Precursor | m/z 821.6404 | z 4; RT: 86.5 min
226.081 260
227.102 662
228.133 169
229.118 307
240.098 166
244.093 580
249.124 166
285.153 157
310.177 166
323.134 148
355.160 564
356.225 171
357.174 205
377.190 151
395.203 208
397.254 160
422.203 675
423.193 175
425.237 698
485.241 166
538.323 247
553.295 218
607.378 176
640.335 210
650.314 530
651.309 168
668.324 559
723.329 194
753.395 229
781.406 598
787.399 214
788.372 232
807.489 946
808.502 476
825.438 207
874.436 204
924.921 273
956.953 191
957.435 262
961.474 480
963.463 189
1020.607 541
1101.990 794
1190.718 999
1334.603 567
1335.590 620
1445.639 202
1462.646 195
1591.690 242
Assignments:
  397.25 y3 +HLK
  640.34 y5 +NE
  787.40 y6 +F
  874.44 y7 +S
  961.47 y8 +S
  1334.60 y12
  1462.65 y13 +Q
  1591.69 y14 +E
  924.92 y17 2+ +SAV
  1101.99 y20 2+ +PEQ
  244.09 b2 +EN
  553.30 b5 +PVL
  668.32 b6 +D
  781.41 b7 +I
  1445.64 y13-NH3
  723.33 y13-NH3 2+
  226.08 b2-H2O
  323.13 b3-H2O
  422.20 b4-H2O
  423.19 b4-NH3
  650.31 b6-H2O
  227.10 int. PE
  229.12 int. LD
  355.16 int. PEQ
  357.17 int. VEQ
  425.24 int. PVLD
  538.32 int. PVLDI
Sequences that fit:
* ENPVLDIVSNPEQSAVEQGDSNSSFNEHLK, 0.90
Elemental formula: C138H215N39O54
Explained intensity: 60%
Order not fixed by the main ion series: E1-N2, P3-L5, V8-N10, P11-Q13, S14-V16, G19-N22, N26-E27, H28-K30

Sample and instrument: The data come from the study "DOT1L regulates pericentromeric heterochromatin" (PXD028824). The biological source of the sample is Mus musculus. Experimental condition: material: embryonic stem cells. Proteolysis: trypsin. These spectra were measured on Q Exactive Plus.